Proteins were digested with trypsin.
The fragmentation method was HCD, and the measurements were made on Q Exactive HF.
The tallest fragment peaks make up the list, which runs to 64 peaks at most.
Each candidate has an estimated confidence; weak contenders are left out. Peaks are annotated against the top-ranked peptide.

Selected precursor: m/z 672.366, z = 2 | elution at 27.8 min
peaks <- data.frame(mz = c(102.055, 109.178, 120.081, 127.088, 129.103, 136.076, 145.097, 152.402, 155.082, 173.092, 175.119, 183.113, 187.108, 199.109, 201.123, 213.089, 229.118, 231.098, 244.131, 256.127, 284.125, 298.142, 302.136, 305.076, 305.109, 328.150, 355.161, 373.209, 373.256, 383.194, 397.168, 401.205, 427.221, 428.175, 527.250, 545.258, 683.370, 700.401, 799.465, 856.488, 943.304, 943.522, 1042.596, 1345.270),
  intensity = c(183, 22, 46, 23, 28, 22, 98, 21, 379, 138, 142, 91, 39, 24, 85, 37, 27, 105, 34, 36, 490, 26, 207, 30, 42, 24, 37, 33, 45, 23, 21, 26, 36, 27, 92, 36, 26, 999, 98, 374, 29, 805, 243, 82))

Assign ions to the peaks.
175.12 y1
373.26 y3
700.40 y6
799.47 y7
856.49 y8
943.52 y9
1042.60 y10
173.09 b2
302.14 b3
401.21 b4
545.26 b6
683.37 y6-17
155.08 b2-18
284.13 b3-18
383.19 b4-18
527.25 b6-18
145.10 a2
373.21 a4
187.11 internal VS
199.11 internal PT
201.12 internal EV-28
213.09 internal TE-18
229.12 internal EV
231.10 internal TE
244.13 internal VSG
328.15 internal PTE
427.22 internal VPTE
102.06 E immonium

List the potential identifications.
ATEVSGVPTEVVR
Estimated probability: 0.99

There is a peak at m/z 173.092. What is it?
m/z 173.092: b2, the first 2 residues (AT), charge 1+.

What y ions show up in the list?
y1, y3, y6, y7, y8, y9 and y10.